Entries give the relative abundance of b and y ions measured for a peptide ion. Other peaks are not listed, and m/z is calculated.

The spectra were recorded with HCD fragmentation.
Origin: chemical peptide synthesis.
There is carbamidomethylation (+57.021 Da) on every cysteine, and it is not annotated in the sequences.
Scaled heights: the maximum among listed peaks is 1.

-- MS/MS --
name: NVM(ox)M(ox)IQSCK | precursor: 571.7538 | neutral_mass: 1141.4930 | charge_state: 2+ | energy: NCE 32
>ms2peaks
(147.113,0.207) (y1),
(214.119,0.500) (b2),
(307.143,0.272) (y2),
(361.154,0.272) (b3),
(391.680,0.054) (y6^2+),
(394.175,0.793) (y3),
(465.198,0.543) (y7^2+),
(508.189,0.141) (b4),
(514.732,0.250) (y8^2+),
(522.234,0.543) (y4),
(621.273,0.087) (b5),
(635.318,0.446) (y5),
(749.332,0.022) (b6),
(782.354,0.598) (y6),
(836.364,0.011) (b7),
(929.389,1.000) (y7),
(1028.457,0.022) (y8)

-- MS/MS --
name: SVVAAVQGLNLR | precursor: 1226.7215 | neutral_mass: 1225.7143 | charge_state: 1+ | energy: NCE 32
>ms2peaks
(175.119,0.940) (y1),
(286.176,0.190) (b3),
(357.213,0.490) (b4),
(428.250,1.000) (b5),
(527.319,0.420) (b6),
(572.352,0.320) (y5),
(700.410,0.210) (y6),
(712.399,0.250) (b8),
(1052.610,0.170) (b11)

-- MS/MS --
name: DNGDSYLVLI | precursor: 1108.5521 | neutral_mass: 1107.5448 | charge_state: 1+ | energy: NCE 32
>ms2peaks
(245.186,0.253) (y2),
(287.099,0.231) (b3),
(402.126,0.604) (b4),
(489.158,0.341) (b5),
(652.221,0.472) (b6),
(765.305,1.000) (b7),
(864.373,0.396) (b8)

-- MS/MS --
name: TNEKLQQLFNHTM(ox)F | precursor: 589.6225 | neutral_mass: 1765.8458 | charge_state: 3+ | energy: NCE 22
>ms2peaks
(166.086,0.730) (y1),
(216.098,0.490) (b2),
(237.121,0.060) (b4^2+),
(313.122,0.110) (y2),
(345.140,0.110) (b3),
(357.693,0.150) (b6^2+),
(406.673,0.150) (y6^2+),
(414.169,0.030) (y3),
(421.722,0.680) (b7^2+),
(463.215,0.130) (y7^2+),
(478.264,0.420) (b8^2+),
(527.245,0.130) (y8^2+),
(551.228,0.070) (y4),
(551.798,0.050) (b9^2+),
(586.320,0.080) (b5),
(591.274,0.040) (y9^2+),
(665.271,0.340) (y5),
(677.349,0.070) (b11^2+),
(711.864,0.200) (y11^2+),
(714.378,0.180) (b6),
(727.873,0.140) (b12^2+),
(776.385,0.850) (y12^2+),
(801.391,0.560) (b13^2+),
(812.340,1.000) (y6),
(833.406,0.360) (y13^2+),
(842.437,0.300) (b7),
(925.424,0.350) (y7),
(955.521,0.070) (b8),
(1053.482,0.080) (y8)

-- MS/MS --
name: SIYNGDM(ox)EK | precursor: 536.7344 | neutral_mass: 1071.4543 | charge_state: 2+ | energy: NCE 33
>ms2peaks
(147.113,0.130) (y1),
(201.123,0.450) (b2),
(276.155,0.060) (y2),
(364.187,0.020) (b3),
(423.191,0.190) (y3),
(436.676,0.040) (y7^2+),
(538.218,0.060) (y4),
(595.239,0.490) (y5),
(709.282,0.590) (y6),
(872.345,1.000) (y7)

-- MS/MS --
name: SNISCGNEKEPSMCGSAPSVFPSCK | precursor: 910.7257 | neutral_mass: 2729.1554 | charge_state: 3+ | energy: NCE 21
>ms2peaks
(147.113,0.010) (y1),
(202.082,0.190) (b2),
(307.143,0.020) (y2),
(315.166,0.140) (b3),
(394.175,0.020) (y3),
(402.198,0.070) (b4),
(461.229,0.270) (y8^2+),
(491.228,0.350) (y4),
(496.747,0.040) (y9^2+),
(562.229,0.030) (b5),
(608.767,0.020) (b11^2+),
(619.250,0.020) (b6),
(638.297,0.190) (y5),
(648.789,0.100) (y12^2+),
(652.283,0.030) (b12^2+),
(714.309,0.050) (y13^2+),
(717.803,0.080) (b13^2+),
(733.293,0.020) (b7),
(737.365,0.020) (y6),
(797.818,0.110) (b14^2+),
(806.352,0.260) (y15^2+),
(824.397,0.050) (y7),
(826.329,0.060) (b15^2+),
(862.336,0.060) (b8),
(869.845,0.140) (b16^2+),
(870.873,0.060) (y16^2+),
(905.364,0.670) (b17^2+),
(921.450,1.000) (y8),
(934.921,0.060) (y17^2+),
(953.890,0.010) (b18^2+),
(990.431,0.030) (b9),
(992.487,0.130) (y9),
(997.406,0.010) (b19^2+),
(999.442,0.030) (y18^2+),
(1046.940,0.060) (b20^2+),
(1056.463,0.030) (y19^2+),
(1079.519,0.060) (y10),
(1084.974,0.140) (y20^2+),
(1119.474,0.130) (b10),
(1120.474,0.230) (b21^2+),
(1136.541,0.180) (y11),
(1164.989,0.120) (y21^2+),
(1208.505,0.280) (y22^2+),
(1265.047,0.030) (y23^2+),
(1292.532,0.020) (b24^2+),
(1296.571,0.090) (y12),
(1303.558,0.030) (b12),
(1427.612,0.010) (y13),
(1434.599,0.070) (b13),
(1809.720,0.050) (b17)

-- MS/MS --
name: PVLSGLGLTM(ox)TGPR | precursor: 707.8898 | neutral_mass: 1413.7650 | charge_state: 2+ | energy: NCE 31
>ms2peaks
(197.128,1.000) (b2),
(272.172,0.020) (y2),
(310.213,0.280) (b3),
(329.193,0.040) (y3),
(397.245,0.100) (b4),
(430.241,0.060) (y4),
(454.266,0.130) (b5),
(553.287,0.020) (y11^2+),
(567.350,0.070) (b6),
(577.276,0.040) (y5),
(609.829,0.030) (y12^2+),
(624.372,0.030) (b7),
(678.324,0.160) (y6),
(737.456,0.010) (b8),
(791.408,0.080) (y7),
(848.429,0.490) (y8),
(961.514,0.110) (y9),
(1018.535,0.270) (y10),
(1105.567,0.490) (y11),
(1218.651,0.430) (y12),
(1317.719,0.050) (y13)

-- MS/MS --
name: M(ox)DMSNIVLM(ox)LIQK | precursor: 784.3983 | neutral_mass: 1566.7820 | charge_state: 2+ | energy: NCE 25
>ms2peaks
(147.113,0.143) (y1),
(263.070,0.469) (b2),
(275.171,0.255) (y2),
(388.255,0.163) (y3),
(394.110,0.531) (b3),
(481.142,0.153) (b4),
(501.340,0.214) (y4),
(595.185,0.122) (b5),
(648.375,0.296) (y5),
(653.367,0.020) (y11^2+),
(708.269,0.449) (b6),
(761.459,0.623) (y6),
(807.338,0.153) (b7),
(860.527,1.000) (y7),
(920.422,0.071) (b8),
(973.611,0.245) (y8),
(1067.457,0.071) (b9),
(1087.654,0.265) (y9),
(1174.686,0.510) (y10),
(1180.541,0.082) (b10),
(1293.625,0.082) (b11),
(1305.727,0.143) (y11),
(1420.754,0.041) (y12),
(1421.684,0.041) (b12)

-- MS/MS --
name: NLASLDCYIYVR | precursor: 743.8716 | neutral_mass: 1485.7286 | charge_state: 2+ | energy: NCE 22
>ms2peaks
(175.119,0.120) (y1),
(228.134,0.760) (b2),
(274.187,0.080) (y2),
(299.171,0.420) (b3),
(386.203,0.150) (b4),
(437.251,0.350) (y3),
(499.287,0.040) (b5),
(550.335,0.090) (y4),
(594.790,0.020) (y9^2+),
(614.314,0.060) (b6),
(630.308,0.230) (y10^2+),
(686.850,0.070) (y11^2+),
(713.398,0.070) (y5),
(774.345,0.020) (b7),
(873.429,0.200) (y6),
(937.408,0.020) (b8),
(988.456,0.650) (y7),
(1050.492,0.090) (b9),
(1101.540,0.340) (y8),
(1188.572,1.000) (y9),
(1213.556,0.020) (b10),
(1259.609,0.920) (y10),
(1312.624,0.020) (b11)

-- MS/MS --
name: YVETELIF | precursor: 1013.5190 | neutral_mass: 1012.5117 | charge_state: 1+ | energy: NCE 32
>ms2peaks
(263.139,1.000) (b2),
(392.182,0.930) (b3),
(493.229,0.460) (b4),
(622.272,0.850) (b5),
(735.356,0.430) (b6)

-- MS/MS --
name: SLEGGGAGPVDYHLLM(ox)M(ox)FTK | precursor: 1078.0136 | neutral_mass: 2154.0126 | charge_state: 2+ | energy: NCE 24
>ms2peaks
(792.383,0.667) (y13^2+),
(802.384,0.333) (y6),
(827.902,0.333) (y14^2+),
(856.413,0.333) (y15^2+),
(913.434,1.000) (y17^2+),
(940.437,0.667) (b11),
(977.956,0.667) (y18^2+),
(1215.590,0.667) (y9),
(1526.738,0.333) (y12),
(1583.760,0.333) (y13)

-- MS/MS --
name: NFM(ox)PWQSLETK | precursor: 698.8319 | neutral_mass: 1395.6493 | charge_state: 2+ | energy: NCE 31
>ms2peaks
(147.113,0.070) (y1),
(248.160,0.110) (y2),
(262.119,0.250) (b2),
(377.203,0.040) (y3),
(409.154,0.190) (b3),
(490.287,0.030) (y4),
(494.759,0.130) (y8^2+),
(568.276,0.100) (y9^2+),
(577.319,0.120) (y5),
(641.810,0.010) (y10^2+),
(705.378,0.150) (y6),
(891.457,0.100) (y7),
(988.510,1.000) (y8),
(1135.545,0.110) (y9)